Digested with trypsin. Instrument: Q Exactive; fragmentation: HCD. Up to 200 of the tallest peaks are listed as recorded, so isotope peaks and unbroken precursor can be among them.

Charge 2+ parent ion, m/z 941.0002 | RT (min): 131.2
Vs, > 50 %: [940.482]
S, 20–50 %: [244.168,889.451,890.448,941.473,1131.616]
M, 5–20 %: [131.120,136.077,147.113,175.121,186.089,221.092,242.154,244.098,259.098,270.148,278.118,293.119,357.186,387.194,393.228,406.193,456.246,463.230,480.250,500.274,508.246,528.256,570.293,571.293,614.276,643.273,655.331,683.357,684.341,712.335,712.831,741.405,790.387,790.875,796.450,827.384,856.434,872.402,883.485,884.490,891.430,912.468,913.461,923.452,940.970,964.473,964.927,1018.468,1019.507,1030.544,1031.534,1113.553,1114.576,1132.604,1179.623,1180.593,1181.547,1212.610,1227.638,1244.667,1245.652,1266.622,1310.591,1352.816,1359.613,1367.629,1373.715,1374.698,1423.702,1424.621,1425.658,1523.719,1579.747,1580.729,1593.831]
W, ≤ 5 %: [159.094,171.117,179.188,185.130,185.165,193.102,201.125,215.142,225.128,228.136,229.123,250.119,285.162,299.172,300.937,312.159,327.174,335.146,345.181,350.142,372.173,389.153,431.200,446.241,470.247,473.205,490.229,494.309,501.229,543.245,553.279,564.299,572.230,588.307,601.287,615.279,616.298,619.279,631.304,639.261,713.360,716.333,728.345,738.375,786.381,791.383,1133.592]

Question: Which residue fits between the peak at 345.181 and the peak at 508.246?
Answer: The interval measures 163.065 and matches tyrosine (Y), residue mass 163.063.

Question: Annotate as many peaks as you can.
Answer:
mz,ion
147.113,y1 +K
244.168,y2 +P
456.246,y4 +PD
570.293,y5 +N
796.450,y7 +LL
883.485,y8 +S
1030.544,y9 +F
1131.616,y10 +T
1244.667,y11 +I
1373.715,y12 +E
1593.831,y14 +GY
345.181,b4
508.246,b5 +Y
1114.576,y10-NH3
1227.638,y11-NH3
270.148,b3-H2O
327.174,b4-H2O
490.229,b5-H2O
619.279,b6-H2O
1180.593,b11-H2O
480.250,a5
136.077,immonium Y
571.293,y5 13C
884.490,y8 13C

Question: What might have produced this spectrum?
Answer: SSLGYEITFSLLNPDPK [high]

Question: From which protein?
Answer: GPI-anchor transamidase component PIGS (PIGS, Q96S52), residues 223 to 239.

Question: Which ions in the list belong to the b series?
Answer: b4 and b5.

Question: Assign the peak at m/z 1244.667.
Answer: The peak at m/z 1244.667 is y11: the last 11 residues (ITFSLLNPDPK), charge 1+.